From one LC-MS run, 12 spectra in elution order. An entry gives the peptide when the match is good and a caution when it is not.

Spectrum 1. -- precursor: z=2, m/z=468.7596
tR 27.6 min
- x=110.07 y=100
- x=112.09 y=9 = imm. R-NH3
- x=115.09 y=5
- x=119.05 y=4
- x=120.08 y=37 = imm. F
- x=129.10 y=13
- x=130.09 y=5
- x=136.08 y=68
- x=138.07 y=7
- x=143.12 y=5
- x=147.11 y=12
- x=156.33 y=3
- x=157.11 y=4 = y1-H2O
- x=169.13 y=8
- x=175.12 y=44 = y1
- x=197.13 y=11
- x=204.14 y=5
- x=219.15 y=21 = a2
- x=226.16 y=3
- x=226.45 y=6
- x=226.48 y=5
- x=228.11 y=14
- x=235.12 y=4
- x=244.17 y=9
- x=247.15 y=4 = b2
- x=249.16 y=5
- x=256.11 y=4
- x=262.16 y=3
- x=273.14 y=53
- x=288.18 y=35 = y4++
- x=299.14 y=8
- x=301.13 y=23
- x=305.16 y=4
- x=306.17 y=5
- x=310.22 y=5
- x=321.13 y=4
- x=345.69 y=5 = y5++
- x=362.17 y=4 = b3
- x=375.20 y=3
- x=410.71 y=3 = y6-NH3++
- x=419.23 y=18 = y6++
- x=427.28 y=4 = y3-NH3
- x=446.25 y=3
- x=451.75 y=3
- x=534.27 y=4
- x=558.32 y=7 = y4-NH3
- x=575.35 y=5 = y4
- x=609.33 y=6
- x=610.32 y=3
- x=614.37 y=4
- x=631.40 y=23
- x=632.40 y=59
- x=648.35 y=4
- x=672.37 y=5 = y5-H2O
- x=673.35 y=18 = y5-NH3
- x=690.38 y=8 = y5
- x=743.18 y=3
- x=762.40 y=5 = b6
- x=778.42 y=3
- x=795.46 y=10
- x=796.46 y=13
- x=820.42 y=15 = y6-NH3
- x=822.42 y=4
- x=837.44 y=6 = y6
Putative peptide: VFDMLRR (strong, 90%)
Modifications: none; Error: +3.8 ppm

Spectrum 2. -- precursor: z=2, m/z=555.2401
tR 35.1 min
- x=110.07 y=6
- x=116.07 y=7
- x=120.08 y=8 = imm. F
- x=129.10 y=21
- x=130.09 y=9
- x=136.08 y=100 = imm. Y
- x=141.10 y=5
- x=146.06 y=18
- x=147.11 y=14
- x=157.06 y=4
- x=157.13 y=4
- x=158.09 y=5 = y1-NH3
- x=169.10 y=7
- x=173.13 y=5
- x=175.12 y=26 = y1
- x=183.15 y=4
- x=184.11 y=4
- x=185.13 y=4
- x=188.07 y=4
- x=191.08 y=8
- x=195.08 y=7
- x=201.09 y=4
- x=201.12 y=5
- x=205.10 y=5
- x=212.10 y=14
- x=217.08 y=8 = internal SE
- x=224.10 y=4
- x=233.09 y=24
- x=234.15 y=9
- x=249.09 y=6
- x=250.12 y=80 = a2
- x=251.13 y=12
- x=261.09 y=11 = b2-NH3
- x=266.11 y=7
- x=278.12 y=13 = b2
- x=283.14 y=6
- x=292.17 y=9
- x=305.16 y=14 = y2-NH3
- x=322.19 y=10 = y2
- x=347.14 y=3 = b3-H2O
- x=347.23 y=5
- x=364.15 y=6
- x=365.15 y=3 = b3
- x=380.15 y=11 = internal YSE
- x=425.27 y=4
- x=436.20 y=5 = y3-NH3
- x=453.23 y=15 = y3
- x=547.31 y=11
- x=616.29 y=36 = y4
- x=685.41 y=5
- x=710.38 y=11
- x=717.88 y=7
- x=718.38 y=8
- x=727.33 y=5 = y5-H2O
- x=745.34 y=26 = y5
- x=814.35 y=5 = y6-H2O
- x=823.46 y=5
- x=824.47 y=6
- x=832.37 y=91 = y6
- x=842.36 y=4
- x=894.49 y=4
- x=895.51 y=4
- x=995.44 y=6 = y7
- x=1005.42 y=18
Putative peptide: NYSEYMFR (very strong, 99%)
Modifications: none; Error: +0.8 ppm

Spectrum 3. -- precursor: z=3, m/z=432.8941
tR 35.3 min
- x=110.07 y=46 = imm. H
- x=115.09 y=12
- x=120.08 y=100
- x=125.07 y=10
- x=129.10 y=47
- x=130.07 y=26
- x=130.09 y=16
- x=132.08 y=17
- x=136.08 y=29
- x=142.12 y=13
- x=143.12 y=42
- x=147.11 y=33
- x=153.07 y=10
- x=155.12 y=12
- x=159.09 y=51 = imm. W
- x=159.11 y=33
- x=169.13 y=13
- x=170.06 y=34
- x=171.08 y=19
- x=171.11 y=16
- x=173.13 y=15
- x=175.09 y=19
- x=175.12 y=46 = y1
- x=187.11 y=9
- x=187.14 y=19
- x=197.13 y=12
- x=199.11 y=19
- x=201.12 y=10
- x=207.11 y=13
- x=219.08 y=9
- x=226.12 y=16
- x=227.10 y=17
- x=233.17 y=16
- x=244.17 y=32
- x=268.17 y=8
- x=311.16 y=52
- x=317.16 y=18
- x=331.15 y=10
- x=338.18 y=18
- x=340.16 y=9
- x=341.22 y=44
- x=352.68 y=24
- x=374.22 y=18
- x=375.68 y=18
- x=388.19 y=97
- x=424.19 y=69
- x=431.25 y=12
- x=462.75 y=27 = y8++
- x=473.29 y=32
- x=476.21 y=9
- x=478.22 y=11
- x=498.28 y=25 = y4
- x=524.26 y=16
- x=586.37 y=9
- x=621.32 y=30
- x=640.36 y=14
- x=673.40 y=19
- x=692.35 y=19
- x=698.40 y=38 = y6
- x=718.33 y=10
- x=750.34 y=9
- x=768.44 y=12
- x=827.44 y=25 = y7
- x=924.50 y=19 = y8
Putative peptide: WSVPESLSHVR (very strong, 99%)
Modifications: none; Error: -1.4 ppm

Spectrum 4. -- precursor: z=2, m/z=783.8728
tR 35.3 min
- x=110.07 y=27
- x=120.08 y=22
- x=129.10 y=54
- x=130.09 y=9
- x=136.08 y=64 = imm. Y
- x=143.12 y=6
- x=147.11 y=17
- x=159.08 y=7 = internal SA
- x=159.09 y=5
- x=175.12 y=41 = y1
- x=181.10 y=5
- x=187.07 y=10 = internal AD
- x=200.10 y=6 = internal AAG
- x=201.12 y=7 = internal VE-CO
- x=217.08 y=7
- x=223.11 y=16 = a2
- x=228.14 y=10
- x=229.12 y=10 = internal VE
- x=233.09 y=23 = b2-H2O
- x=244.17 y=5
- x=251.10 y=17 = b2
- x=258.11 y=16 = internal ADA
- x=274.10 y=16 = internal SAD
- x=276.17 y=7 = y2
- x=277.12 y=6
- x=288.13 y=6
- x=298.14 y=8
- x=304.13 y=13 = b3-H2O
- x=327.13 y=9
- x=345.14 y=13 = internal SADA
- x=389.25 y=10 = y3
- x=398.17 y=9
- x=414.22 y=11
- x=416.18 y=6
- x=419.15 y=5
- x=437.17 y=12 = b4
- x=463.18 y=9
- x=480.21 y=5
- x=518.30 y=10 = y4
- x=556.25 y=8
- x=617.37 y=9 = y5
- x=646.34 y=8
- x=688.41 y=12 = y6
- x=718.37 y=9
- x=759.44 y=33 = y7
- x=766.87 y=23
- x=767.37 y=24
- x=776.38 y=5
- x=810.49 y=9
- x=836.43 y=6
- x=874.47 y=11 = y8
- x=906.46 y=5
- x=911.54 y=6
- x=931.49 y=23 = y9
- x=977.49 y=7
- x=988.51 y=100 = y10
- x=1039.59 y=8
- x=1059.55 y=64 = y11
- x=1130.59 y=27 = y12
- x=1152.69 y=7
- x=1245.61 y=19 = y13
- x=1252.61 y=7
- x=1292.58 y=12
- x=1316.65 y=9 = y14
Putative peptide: YSADAAGGDAAVELTR (very strong, 99%)
Modifications: none; Error: -0.7 ppm

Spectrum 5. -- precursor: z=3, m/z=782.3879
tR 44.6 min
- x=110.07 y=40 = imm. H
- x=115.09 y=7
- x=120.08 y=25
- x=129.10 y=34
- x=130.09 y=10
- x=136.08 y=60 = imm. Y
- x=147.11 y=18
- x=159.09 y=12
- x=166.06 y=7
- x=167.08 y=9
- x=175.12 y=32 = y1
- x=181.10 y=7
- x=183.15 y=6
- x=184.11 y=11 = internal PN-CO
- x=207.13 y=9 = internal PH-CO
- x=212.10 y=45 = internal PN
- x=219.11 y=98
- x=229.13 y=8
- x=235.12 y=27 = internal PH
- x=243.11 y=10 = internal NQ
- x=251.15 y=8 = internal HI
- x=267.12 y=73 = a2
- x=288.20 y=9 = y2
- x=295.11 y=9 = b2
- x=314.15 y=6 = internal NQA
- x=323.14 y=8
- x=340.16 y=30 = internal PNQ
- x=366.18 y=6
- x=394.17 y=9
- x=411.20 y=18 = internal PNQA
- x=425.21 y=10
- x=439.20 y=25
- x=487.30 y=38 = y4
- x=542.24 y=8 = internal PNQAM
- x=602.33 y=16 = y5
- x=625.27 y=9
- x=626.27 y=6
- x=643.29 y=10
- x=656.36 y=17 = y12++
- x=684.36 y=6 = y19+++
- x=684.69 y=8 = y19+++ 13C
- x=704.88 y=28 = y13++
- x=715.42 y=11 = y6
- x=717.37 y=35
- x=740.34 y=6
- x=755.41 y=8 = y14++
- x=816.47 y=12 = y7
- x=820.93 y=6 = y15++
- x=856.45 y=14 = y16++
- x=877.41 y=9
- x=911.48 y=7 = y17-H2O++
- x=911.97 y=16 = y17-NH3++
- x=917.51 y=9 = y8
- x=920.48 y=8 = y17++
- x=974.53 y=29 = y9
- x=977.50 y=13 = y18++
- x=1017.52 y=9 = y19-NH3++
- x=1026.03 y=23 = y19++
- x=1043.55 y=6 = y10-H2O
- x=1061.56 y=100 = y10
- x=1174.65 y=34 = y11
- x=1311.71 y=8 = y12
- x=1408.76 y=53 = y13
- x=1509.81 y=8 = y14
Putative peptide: YMPNQAMTPHISGTTIDAQLR (very strong, 99%)
Modifications: none; Error: +4.9 ppm

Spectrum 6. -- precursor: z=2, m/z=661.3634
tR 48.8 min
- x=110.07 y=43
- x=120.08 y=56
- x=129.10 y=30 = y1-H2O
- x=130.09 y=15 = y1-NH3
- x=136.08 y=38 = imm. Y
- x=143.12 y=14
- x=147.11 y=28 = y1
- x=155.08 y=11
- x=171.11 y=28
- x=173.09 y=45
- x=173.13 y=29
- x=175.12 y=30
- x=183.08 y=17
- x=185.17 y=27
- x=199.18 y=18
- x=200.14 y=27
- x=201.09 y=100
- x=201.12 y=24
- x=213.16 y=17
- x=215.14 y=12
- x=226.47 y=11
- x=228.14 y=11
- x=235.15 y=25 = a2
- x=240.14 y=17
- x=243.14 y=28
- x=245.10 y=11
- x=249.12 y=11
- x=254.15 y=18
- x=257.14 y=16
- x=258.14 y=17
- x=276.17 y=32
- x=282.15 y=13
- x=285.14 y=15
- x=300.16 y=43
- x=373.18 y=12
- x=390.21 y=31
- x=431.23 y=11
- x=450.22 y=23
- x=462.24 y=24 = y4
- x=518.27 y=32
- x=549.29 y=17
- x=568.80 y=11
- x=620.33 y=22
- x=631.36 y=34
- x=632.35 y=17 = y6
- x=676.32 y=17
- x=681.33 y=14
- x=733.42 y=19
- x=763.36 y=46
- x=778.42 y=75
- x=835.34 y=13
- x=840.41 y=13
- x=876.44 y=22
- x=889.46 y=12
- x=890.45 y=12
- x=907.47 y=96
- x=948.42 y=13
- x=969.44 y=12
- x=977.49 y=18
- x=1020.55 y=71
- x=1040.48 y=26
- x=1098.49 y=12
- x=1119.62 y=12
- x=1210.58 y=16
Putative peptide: YVSQVLGLPMSK (strong, 90%)
Modifications: none; Error: +0.8 ppm

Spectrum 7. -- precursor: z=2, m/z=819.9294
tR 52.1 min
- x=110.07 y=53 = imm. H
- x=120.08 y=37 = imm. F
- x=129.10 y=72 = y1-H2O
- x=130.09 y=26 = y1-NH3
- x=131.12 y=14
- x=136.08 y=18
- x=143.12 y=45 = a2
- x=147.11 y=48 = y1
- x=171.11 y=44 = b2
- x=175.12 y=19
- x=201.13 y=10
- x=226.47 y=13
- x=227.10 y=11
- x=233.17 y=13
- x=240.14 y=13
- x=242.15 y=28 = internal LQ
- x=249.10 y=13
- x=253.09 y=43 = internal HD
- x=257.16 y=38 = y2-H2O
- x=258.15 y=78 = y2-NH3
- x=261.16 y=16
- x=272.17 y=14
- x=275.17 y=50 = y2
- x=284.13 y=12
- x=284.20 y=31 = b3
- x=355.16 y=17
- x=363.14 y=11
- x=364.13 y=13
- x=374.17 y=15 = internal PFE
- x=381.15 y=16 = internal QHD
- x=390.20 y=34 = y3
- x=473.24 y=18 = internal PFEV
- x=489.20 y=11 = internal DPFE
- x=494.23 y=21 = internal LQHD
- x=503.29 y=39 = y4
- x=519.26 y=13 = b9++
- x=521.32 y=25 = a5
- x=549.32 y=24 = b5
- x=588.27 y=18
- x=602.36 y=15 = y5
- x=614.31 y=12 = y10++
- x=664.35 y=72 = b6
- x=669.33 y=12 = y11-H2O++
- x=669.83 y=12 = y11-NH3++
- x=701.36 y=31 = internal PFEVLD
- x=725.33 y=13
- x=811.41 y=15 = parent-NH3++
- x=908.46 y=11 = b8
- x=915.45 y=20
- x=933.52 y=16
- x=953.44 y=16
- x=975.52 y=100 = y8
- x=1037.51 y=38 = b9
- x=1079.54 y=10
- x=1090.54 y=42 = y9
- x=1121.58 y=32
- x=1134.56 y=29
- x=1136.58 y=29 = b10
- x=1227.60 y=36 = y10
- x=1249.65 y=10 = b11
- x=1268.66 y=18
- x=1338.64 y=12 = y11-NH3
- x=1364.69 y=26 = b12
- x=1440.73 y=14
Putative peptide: GILQHDPFEVLDQK (very strong, 99%)
Modifications: none; Error: +1.8 ppm

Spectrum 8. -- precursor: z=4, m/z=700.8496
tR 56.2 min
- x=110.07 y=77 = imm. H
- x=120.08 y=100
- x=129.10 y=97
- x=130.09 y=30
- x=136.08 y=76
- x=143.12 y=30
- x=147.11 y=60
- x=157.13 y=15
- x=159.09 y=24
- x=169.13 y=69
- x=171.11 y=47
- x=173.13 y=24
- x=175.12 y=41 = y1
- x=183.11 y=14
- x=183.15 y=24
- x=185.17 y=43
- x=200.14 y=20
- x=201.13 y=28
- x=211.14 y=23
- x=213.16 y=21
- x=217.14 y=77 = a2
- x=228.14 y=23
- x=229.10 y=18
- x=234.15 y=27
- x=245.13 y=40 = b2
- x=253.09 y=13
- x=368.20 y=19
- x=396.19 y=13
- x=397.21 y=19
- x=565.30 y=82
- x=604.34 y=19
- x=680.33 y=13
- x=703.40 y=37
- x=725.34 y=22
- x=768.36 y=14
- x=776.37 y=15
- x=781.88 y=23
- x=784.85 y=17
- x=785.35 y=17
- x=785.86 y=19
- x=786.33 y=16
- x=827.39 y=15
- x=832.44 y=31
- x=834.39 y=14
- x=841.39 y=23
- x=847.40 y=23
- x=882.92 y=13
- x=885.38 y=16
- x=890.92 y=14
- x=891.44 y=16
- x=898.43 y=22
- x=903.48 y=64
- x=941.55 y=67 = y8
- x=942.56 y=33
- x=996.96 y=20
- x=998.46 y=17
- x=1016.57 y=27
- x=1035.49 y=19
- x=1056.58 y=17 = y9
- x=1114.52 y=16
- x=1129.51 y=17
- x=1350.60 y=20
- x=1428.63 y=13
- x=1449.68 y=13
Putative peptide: LMIVSDLDHTMVDHHDPENLSLLR (weak, 60%) or anything else (weak, 40%)

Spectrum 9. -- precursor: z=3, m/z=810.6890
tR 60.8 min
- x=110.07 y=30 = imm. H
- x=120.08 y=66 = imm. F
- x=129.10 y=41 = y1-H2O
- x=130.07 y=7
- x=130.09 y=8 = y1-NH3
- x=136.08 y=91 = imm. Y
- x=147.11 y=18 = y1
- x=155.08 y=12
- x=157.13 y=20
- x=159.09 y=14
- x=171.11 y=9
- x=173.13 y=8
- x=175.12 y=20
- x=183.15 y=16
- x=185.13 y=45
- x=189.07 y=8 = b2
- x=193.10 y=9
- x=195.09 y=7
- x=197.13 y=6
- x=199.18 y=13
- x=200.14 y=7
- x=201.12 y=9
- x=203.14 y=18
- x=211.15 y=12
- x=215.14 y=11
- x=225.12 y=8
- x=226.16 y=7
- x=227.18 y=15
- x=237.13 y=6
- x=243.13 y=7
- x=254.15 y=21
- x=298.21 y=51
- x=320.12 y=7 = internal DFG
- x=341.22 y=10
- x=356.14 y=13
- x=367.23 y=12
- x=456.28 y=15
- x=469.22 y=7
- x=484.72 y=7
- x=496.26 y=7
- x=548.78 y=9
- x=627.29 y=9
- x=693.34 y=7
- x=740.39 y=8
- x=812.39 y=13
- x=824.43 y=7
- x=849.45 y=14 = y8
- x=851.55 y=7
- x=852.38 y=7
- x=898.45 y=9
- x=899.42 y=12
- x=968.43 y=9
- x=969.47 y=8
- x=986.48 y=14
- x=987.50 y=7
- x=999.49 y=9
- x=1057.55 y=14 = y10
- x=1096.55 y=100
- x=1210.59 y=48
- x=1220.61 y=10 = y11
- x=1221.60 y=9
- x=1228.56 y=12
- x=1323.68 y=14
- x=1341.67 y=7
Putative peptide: MGYNDFGDFYYAHGQLGEAFK (strong, 90%)
Modifications: none; Error: +1.2 ppm

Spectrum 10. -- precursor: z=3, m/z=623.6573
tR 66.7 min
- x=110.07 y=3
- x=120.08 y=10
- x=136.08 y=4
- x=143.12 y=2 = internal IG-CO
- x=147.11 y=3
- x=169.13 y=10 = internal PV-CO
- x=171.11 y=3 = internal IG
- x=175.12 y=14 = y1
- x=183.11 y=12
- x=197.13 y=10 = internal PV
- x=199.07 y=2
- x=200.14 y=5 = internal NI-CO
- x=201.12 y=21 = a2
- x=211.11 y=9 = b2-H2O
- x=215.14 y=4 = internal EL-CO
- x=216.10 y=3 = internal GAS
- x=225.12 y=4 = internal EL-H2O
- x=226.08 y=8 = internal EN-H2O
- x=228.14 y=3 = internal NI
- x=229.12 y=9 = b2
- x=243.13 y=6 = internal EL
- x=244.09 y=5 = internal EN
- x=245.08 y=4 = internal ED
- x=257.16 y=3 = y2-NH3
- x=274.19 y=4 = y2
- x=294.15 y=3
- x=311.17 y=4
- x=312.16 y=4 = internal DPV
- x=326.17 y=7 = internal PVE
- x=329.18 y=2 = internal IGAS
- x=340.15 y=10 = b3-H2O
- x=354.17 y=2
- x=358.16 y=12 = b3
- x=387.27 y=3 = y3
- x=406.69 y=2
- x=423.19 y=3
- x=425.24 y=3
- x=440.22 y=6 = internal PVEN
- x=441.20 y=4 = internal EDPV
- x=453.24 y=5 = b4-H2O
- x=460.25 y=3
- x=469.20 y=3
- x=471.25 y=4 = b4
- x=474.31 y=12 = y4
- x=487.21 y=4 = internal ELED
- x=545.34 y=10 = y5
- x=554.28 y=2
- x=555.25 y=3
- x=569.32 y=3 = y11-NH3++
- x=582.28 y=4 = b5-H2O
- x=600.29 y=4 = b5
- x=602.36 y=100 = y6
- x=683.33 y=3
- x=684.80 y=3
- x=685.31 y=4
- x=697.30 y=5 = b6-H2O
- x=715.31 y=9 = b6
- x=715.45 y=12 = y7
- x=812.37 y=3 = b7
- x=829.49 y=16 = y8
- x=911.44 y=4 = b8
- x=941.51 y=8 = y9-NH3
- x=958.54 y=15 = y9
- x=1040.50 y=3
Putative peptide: EVELEDPVENIGASLVR (very strong, 99%)
Modifications: none; Error: -1.4 ppm

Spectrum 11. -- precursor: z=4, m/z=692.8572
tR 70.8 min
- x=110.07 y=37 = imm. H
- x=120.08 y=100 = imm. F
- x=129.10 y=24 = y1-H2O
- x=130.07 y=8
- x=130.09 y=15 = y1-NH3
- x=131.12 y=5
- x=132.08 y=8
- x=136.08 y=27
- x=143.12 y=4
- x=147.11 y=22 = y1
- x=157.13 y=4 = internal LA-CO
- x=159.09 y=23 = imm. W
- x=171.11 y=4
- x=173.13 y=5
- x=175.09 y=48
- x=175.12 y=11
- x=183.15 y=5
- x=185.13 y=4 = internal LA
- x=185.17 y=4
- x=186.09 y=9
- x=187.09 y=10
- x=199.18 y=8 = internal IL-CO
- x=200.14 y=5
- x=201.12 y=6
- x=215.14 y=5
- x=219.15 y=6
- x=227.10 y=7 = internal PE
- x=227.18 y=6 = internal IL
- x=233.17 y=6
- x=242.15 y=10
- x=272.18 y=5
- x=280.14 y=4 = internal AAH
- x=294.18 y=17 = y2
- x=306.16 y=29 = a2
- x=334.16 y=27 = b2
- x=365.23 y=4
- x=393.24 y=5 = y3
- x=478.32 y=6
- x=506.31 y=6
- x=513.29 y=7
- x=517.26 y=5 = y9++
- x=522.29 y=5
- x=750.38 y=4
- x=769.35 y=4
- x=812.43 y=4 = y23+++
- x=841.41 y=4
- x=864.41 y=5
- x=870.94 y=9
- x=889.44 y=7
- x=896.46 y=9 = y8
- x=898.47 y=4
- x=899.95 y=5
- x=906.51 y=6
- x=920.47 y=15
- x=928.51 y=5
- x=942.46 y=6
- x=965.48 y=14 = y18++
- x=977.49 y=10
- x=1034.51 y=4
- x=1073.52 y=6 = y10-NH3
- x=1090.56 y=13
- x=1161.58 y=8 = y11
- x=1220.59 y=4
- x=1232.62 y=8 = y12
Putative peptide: FWILAAHPEMNLLAAGHDSGMIVFK (strong, 90%)
Modifications: none; Error: +0.7 ppm

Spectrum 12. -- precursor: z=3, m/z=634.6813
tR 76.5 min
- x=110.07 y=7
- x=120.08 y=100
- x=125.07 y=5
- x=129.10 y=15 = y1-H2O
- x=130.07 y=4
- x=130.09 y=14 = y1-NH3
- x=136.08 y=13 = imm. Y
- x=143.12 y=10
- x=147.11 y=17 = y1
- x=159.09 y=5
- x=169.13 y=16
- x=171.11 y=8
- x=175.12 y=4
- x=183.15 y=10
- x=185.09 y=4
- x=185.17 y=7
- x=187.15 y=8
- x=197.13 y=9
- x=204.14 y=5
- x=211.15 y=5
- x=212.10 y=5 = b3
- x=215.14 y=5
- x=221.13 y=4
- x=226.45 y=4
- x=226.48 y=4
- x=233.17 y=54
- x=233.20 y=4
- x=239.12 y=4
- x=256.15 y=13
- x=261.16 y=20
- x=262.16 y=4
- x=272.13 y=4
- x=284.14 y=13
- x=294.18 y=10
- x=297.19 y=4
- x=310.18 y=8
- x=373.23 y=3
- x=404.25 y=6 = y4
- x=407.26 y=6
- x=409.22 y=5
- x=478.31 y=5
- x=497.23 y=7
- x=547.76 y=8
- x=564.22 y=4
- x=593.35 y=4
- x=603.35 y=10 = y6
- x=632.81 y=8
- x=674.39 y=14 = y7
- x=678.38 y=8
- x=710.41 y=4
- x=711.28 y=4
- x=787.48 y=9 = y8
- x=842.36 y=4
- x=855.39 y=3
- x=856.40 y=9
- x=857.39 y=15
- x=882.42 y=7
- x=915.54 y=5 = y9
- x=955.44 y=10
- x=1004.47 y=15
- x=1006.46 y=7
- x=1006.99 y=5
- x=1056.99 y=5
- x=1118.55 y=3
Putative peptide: GGPISYADLIQLAAQSAVK (strong, 90%)
Modifications: none; Error: -2.0 ppm

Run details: Peptides were generated by digestion with trypsin. The fragments were produced by HCD.